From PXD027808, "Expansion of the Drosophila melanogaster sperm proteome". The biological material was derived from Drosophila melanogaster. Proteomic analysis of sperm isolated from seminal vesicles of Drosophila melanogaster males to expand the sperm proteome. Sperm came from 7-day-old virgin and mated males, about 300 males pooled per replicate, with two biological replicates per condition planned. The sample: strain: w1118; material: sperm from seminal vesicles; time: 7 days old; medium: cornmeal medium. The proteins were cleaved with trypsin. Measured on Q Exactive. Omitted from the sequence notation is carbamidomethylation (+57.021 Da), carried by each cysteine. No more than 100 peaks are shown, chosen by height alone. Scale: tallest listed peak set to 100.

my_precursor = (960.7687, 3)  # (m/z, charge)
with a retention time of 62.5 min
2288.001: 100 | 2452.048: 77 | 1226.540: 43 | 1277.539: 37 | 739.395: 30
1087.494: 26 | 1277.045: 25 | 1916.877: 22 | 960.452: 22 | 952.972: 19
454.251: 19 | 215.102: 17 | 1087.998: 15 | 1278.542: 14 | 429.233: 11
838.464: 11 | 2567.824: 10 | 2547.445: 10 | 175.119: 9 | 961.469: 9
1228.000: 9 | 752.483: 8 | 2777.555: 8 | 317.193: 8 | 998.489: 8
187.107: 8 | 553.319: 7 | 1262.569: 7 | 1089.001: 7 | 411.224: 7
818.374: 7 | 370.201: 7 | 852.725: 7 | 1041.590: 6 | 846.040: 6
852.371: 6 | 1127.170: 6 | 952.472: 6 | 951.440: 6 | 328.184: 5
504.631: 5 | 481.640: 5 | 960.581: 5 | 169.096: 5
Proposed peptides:
#1 VDLTYDEQGRPSYNDECVWVHAAR - 99%
PTMs: only the fixed ones; Monoisotopic mass: 2879.2933 Da; Bond coverage: 13 of 23; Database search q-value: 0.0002; Source protein: LP03867p (Dmel\CG3517, Q9VDW9); Residues: 142-165; Observed mass: 2879.284 Da
Fragment assignments: y(1) 175.12, y(3) 317.19, y(4) 454.25, y(5) 553.32, y(6) 739.40, y(6)++ 370.20, y(7) 838.46, y(8) 998.49, y(14)++ 852.37, y(16) 1916.88, y(18)++ 1087.49, y(20) 2452.05, y(20)++ 1226.54, y(21)++ 1277.05, b(2) 215.10, b(3) 328.18, b(4) 429.23, b(4)-H2O 411.22, a(2) 187.11, y(18)++ isotope 1088.00, y(21)++ isotope 1277.54